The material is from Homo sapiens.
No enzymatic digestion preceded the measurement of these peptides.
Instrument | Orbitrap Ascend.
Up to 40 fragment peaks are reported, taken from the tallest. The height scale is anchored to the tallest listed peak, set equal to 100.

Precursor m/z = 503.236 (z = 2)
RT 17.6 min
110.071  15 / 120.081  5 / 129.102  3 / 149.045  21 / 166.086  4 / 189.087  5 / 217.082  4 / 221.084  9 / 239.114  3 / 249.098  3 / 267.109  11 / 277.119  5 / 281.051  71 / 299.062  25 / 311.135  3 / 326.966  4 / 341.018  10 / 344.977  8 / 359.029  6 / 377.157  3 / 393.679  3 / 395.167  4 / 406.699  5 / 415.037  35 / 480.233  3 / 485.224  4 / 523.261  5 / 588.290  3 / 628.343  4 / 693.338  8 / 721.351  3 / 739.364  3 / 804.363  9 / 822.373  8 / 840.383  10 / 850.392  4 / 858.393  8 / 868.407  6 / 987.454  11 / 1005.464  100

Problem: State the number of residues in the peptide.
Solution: Number of residues: 8.

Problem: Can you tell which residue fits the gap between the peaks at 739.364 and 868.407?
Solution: Taking the difference yields 129.043, in agreement with glutamate (E), residue mass 129.043.

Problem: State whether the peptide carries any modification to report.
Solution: Negative.

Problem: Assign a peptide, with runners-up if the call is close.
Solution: HEQKTSEF (confidence 99%)

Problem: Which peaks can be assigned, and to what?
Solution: 110.071 Imm-H | 120.081 Imm-F | 166.086 y1 | 239.114 a2 | 249.098 b2-H2O | 267.109 b2 | 277.119 y2-H2O | 377.157 b3-H2O | 395.167 b3 | 523.261 b4 | 693.338 b6-H2O | 721.351 y6-H2O | 739.364 y6 | 822.373 b7-H2O | 840.383 b7 | 850.392 y7-H2O | 868.407 y7 | 1005.464 prec

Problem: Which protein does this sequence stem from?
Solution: Nesprin-2 (SYNE2, Q8WXH0), residues 1689 to 1696.